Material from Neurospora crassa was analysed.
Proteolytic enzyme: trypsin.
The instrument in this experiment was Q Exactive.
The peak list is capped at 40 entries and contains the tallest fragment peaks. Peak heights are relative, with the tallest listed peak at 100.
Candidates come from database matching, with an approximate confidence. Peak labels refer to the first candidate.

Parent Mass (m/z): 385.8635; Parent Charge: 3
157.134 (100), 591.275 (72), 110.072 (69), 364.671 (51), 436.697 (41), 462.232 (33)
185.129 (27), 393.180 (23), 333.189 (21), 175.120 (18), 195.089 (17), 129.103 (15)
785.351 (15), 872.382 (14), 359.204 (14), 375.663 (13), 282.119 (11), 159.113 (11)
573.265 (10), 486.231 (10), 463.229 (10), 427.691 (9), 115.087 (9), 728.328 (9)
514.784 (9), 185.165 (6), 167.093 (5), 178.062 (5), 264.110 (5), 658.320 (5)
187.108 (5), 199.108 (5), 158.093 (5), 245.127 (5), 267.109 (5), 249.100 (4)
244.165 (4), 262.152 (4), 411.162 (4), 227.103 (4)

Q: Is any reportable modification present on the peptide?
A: No, there is none to report.

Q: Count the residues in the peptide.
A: The peptide is 11 residues long.

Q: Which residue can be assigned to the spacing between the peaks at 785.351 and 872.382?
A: The gap is 87.031, which matches serine (S), residue mass 87.032.

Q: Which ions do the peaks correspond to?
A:
- 175.120: y1 +R
- 262.152: y2 +S
- 333.189: y3 +A
- 462.232: y4 +E
- 591.275: y5 +E
- 728.328: y6 +H
- 364.671: y6(2+)
- 785.351: y7 +G
- 393.180: y7(2+)
- 872.382: y8 +S
- 436.697: y8(2+)
- 486.231: y9(2+) +V
- 185.129: b2 +AL
- 158.093: y1-NH3
- 245.127: y2-NH3
- 573.265: y5-H2O
- 427.691: y8-H2O(2+)
- 157.134: a2
- 159.113: internal-VS-CO
- 167.093: internal-GH-CO
- 187.108: internal-VS
- 195.089: internal-GH
- 249.100: internal-HE-H2O
- 264.110: internal-SGH-H2O
- 267.109: internal-HE
- 282.119: internal-SGH
- 411.162: internal-SGHE
- 110.072: immonium H

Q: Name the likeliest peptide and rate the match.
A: ALVSGHEEASR
Match probability: 0.99

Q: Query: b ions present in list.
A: b2.